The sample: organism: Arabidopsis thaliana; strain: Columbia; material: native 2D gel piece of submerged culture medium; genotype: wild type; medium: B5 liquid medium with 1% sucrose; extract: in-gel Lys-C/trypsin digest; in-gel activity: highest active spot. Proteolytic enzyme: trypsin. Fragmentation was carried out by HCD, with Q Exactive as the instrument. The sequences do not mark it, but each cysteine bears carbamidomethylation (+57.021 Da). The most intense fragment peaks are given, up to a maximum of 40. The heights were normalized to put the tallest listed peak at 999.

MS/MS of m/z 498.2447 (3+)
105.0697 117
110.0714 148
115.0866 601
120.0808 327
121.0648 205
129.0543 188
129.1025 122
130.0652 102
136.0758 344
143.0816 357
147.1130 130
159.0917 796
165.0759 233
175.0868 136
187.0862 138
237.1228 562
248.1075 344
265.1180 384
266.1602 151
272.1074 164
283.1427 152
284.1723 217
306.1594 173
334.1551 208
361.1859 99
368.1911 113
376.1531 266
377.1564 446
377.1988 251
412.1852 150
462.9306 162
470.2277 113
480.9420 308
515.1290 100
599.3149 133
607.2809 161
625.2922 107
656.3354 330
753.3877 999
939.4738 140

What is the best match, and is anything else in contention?
AATYFWPGSEVHK 0.99

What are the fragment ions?
110.0714: imm H | 115.0866: a2 | 120.0808: imm F | 129.1025: y1-H2O | 136.0758: imm Y | 143.0816: b2 | 147.1130: y1 | 159.0917: imm W | 237.1228: internal TY-CO | 265.1180: internal TY | 266.1602: y2-H2O | 284.1723: y2 | 306.1594: internal FW-CO | 334.1551: internal FW | 368.1911: y7-H2O^2+ | 377.1988: y7^2+ | 412.1852: internal TYF | 470.2277: internal PGSEV | 599.3149: y5 | 607.2809: internal PGSEVH | 656.3354: y6 | 753.3877: y7 | 939.4738: y8

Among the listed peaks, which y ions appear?
y1, y2, y5, y6, y7 and y8.

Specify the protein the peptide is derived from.
Alkaline-phosphatase-like family protein (At4g29680, Q9SU83, Arabidopsis thaliana), residues 210 to 222 (other genes whose proteins hold it: 1).

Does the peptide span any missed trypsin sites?
None present.

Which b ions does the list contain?
b2.